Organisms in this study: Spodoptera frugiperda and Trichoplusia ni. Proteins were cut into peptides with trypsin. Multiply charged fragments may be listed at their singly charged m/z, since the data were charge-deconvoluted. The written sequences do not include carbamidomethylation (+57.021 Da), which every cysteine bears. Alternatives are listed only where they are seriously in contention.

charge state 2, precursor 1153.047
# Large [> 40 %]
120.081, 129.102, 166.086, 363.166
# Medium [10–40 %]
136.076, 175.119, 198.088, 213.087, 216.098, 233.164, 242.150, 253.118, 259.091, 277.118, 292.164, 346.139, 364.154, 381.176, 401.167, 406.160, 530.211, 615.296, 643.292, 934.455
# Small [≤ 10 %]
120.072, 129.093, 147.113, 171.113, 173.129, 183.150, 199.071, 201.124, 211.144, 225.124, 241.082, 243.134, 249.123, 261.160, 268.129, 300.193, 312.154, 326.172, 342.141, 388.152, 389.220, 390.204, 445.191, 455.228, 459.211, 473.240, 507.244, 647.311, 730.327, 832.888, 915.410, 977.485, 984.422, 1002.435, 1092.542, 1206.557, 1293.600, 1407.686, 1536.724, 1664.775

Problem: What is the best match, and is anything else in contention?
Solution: YKPTSDELSANSIEEFIQSF
Est. probability: 99%

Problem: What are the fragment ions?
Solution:
mz,ion
120.08,immonium F
166.09,y1
363.17,y3-18
406.16,int. EEF
292.16,b2
401.17,int. PTSD
136.08,immonium Y
643.29,int. PTSDEL
381.18,y3
530.21,int. PTSDE
934.46,b8
253.12,y2
364.15,y3-17
1664.78,b15
459.21,int. SIEE
1293.60,b12
473.24,b4-17
1206.56,b11
832.89,b15^2
388.15,int. EEF-18
389.22,b3
390.20,int. EFI
647.31,b12^2
445.19,int. SDEL
1092.54,b10

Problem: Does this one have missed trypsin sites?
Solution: No missed cleavages.

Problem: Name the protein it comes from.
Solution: Protein disulfide-isomerase (SFRICE_018487, A0A2H1VU96, Spodoptera frugiperda), residues 325 to 344; number of other genes with the same peptide: 1.

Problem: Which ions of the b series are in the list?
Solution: b2, b3, b8, b10, b11, b12 and b15.

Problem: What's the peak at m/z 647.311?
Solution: m/z 647.311 is due to b12^2, that is, the first 12 residues (YKPTSDELSANS), charge 2+.